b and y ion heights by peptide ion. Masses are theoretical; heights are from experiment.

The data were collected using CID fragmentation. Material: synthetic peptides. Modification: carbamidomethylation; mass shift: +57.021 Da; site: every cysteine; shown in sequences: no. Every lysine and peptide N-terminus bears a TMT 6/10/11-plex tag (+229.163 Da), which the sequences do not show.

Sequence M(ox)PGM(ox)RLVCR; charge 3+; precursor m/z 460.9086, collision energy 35
m=377.2056 i=20 b1
m=425.7229 i=20 y6^2+
m=434.2180 i=100 y3
m=547.3021 i=20 y4
m=603.8033 i=40 b8^2+

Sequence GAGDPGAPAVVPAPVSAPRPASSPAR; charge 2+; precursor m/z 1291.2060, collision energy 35
m=530.2772 i=3 b4
m=914.0154 i=1 y19^2+
m=1026.5710 i=100 y22^2+
m=1460.7969 i=1 y15

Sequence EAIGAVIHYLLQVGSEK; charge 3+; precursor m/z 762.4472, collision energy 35
m=376.2757 i=8 y1
m=505.3183 i=5 y2
m=510.8056 i=18 b8^2+
m=592.3503 i=49 y3
m=633.3688 i=1 y9^2+
m=648.8793 i=4 b10^2+
m=649.3718 i=100 y4
m=671.3926 i=3 b5
m=701.8983 i=4 y10^2+
m=705.4213 i=26 b11^2+
m=748.4402 i=18 y5
m=769.4506 i=32 b12^2+
m=770.4610 i=9 b6
m=818.9849 i=33 b13^2+
m=847.4955 i=20 b14^2+
m=876.4988 i=14 y6
m=883.5450 i=12 b7
m=891.0116 i=5 b15^2+
m=955.5329 i=12 b16^2+
m=989.5829 i=10 y7
m=1020.6039 i=3 b8
m=1102.6670 i=6 y8
m=1265.7302 i=4 y9

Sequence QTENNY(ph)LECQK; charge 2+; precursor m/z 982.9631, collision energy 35
m=358.2288 i=38 b1
m=376.2757 i=57 y1
m=453.7495 i=2 y5^2+
m=459.2765 i=29 b2
m=504.3343 i=18 y2
m=575.2643 i=3 y6^2+
m=588.3190 i=67 b3
m=632.2858 i=3 y7^2+
m=664.3650 i=100 y3
m=702.3620 i=59 b4
m=793.4075 i=56 y4
m=804.3524 i=8 y10^2+
m=816.4049 i=49 b5
m=906.4916 i=66 y5
m=1059.4346 i=30 b6
m=1149.5212 i=33 y6
m=1172.5187 i=30 b7
m=1263.5642 i=45 y7
m=1301.5613 i=68 b8
m=1377.6072 i=82 y8
m=1461.5919 i=13 b9
m=1506.6498 i=7 y9
m=1589.6505 i=35 b10
m=1607.6974 i=62 y10

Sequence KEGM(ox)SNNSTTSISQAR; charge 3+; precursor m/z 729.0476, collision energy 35
m=358.7390 i=50 b2^2+
m=461.2467 i=50 y4
m=618.3264 i=50 b7^2+
m=661.3628 i=100 y6
m=762.4105 i=100 y7
m=863.4581 i=100 y8
m=950.4902 i=50 y9

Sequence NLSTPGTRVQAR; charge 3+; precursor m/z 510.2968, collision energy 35
m=175.1190 i=25 y1
m=237.1452 i=23 y4^2+
m=246.1561 i=5 y2
m=315.1957 i=5 y5^2+
m=344.2131 i=39 b1
m=365.7196 i=5 y6^2+
m=374.2146 i=14 y3
m=394.2303 i=3 y7^2+
m=442.7567 i=38 y8^2+
m=457.2972 i=50 b2
m=473.2831 i=47 y4
m=493.2805 i=22 y9^2+
m=528.8036 i=36 b8^2+
m=536.7965 i=28 y10^2+
m=544.3292 i=45 b3
m=578.3378 i=9 b9^2+
m=593.3386 i=31 y11^2+
m=629.3842 i=11 y5
m=642.3671 i=80 b10^2+
m=645.3769 i=97 b4
m=677.8857 i=100 b11^2+
m=730.4318 i=2 y6
m=799.4511 i=5 b6
m=884.5061 i=5 y8
m=900.4988 i=3 b7

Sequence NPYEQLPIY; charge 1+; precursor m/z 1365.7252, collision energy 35
m=604.3292 i=4 b3
m=733.3718 i=20 b4
m=861.4304 i=70 b5
m=974.5145 i=100 b6
m=1022.5193 i=5 y8
m=1071.5673 i=6 b7
m=1184.6512 i=26 b8

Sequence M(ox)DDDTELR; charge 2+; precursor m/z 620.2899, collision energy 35
m=175.1190 i=2 y1
m=288.2030 i=90 y2
m=374.6772 i=7 y6^2+
m=377.2056 i=4 b1
m=417.2456 i=2 y3
m=492.2325 i=12 b2
m=518.2933 i=100 y4
m=607.2595 i=22 b3
m=633.3203 i=35 y5
m=722.2864 i=55 b4
m=748.3472 i=29 y6
m=823.3341 i=3 b5
m=863.3741 i=8 y7
m=952.3767 i=67 b6
m=1065.4608 i=10 b7

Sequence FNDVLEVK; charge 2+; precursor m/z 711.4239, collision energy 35
m=376.2757 i=19 y1
m=377.2386 i=10 b1
m=475.3441 i=29 y2
m=491.2816 i=6 b2
m=604.3867 i=15 y3
m=606.3085 i=100 b3
m=705.3769 i=1 b4
m=717.4708 i=11 y4
m=816.5392 i=66 y5
m=818.4610 i=16 b5
m=931.5662 i=7 y6
m=947.5035 i=30 b6
m=1045.6091 i=15 y7
m=1046.5720 i=18 b7